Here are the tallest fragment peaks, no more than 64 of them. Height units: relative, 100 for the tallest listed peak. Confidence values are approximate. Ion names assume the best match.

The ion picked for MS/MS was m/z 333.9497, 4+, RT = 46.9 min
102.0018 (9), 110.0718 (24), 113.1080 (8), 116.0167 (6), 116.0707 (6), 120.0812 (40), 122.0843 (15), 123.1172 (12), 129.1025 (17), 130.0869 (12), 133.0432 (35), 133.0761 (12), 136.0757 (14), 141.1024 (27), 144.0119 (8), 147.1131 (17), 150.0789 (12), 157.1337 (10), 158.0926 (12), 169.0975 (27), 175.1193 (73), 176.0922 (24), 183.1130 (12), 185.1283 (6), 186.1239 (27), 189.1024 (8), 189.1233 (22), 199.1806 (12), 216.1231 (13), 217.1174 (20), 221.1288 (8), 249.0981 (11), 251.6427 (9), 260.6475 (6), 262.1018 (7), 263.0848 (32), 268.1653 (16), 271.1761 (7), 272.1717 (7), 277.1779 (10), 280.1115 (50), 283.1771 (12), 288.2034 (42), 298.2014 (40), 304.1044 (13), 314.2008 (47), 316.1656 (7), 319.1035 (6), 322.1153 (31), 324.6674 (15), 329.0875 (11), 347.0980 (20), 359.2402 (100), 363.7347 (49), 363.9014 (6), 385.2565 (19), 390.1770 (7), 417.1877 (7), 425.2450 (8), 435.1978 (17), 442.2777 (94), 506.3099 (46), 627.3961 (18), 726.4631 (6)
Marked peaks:
175.1193	y1+
288.2034	y2+
385.2565	y3+
442.2777	y4+
627.3961	y5+
314.2008	y5++
726.4631	y6+
363.7347	y6++
363.9014	y9+++
158.0926	y1-NH3+
271.1761	y2-NH3+
268.1653	internal GPI
110.0718	imm(H)
Proposed sequence: NEHLIVK[Carbamidomethyl]GPIR
Confidence in the match: very likely
Other candidates: n/a
Modifications: carbamidomethylation on K7
Theoretical neutral mass: 1331.7674 Da
Precursor mass error: +1.7 ppm
Bond coverage: 7 of 10
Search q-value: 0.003
Protein match: Small ribosomal subunit protein uS10 (rps-20, Q8WQA8)
Order not fixed by the main ion series: N1-E2, H3-I5

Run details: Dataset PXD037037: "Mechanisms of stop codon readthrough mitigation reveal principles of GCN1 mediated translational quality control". The study covers Caenorhabditis elegans and Homo sapiens. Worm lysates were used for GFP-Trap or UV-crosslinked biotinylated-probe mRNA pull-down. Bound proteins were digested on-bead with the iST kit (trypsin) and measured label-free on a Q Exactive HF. Proteolysis: trypsin. Setup: Q Exactive HF, HCD.